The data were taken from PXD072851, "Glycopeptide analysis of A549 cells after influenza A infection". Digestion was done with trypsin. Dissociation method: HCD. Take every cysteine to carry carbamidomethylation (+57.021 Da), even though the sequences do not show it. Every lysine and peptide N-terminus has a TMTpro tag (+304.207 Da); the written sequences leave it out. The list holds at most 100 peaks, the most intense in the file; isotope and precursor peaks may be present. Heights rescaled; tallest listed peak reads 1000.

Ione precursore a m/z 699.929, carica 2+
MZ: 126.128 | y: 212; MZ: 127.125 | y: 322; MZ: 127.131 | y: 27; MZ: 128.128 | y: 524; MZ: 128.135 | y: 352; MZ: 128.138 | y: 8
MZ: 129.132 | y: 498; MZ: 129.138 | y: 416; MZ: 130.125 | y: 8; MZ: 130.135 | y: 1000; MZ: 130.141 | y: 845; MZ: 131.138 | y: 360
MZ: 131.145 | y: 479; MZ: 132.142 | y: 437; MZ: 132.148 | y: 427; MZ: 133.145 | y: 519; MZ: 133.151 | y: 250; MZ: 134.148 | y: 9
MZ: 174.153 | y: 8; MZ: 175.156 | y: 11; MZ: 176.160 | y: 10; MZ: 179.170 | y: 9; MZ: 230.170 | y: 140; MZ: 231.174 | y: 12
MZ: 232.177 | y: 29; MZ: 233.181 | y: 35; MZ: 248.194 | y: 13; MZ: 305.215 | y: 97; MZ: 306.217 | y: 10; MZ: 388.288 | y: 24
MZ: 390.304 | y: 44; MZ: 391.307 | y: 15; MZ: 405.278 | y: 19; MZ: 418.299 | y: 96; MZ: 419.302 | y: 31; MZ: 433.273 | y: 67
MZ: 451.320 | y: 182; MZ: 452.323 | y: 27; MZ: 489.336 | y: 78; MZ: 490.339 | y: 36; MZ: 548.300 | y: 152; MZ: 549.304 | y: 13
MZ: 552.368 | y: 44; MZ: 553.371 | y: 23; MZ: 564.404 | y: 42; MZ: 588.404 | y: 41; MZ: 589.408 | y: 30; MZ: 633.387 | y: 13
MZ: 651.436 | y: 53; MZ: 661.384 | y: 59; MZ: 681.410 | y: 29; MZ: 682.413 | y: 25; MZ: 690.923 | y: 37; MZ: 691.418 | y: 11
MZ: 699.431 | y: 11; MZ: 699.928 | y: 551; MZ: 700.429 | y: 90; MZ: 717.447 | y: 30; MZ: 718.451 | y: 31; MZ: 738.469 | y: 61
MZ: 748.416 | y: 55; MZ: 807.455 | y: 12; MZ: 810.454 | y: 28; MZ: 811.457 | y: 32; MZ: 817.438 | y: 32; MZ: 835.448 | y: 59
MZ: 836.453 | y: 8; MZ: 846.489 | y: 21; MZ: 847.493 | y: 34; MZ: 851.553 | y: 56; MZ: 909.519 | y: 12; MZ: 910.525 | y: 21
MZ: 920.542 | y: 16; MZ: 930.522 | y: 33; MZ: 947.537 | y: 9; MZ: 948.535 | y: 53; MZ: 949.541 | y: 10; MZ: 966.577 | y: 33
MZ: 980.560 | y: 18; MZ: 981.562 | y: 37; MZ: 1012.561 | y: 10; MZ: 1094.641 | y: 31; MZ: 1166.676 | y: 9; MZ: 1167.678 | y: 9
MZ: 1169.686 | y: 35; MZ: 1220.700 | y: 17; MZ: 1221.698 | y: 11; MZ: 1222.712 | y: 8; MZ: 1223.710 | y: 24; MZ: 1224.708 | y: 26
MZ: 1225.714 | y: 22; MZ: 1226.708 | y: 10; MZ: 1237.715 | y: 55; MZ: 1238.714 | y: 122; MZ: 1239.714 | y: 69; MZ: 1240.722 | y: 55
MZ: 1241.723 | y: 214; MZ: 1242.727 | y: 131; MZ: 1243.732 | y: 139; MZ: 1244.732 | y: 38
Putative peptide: QDLSSIK, almost certain
Modifications: only the fixed ones; Source protein: DNA excision repair protein ERCC-6-like (ERCC6L, Q2NKX8); Protein positions: 787-793; Measured neutral mass: 1397.843 Da; Order taken from the database: none
Fragment annotation:
126.128 → tag reporter
127.125 → tag reporter
127.131 → tag reporter
128.128 → tag reporter
128.135 → tag reporter
128.138 → tag reporter
129.132 → tag reporter
129.138 → tag reporter
130.135 → tag reporter
130.141 → tag reporter
131.138 → tag reporter
131.145 → tag reporter
132.142 → tag reporter
132.148 → tag reporter
133.145 → tag reporter
133.151 → tag reporter
134.148 → tag reporter
305.215 → cleaved tag
306.217 → cleaved tag 13C
405.278 → a1
433.273 → b1
451.320 → y1
452.323 → y1 13C
548.300 → b2
549.304 → b2 13C
564.404 → y2
633.387 → a3
651.436 → y3
661.384 → b3
690.923 → parent-H2O++
691.418 → parent-H2O++ 13C
699.928 → parent++
700.429 → parent++ 13C
738.469 → y4
748.416 → b4
807.455 → a5
817.438 → b5-H2O
835.448 → b5
836.453 → b5 13C
851.553 → y5
920.542 → a6
930.522 → b6-H2O
948.535 → b6
949.541 → b6 13C
966.577 → y6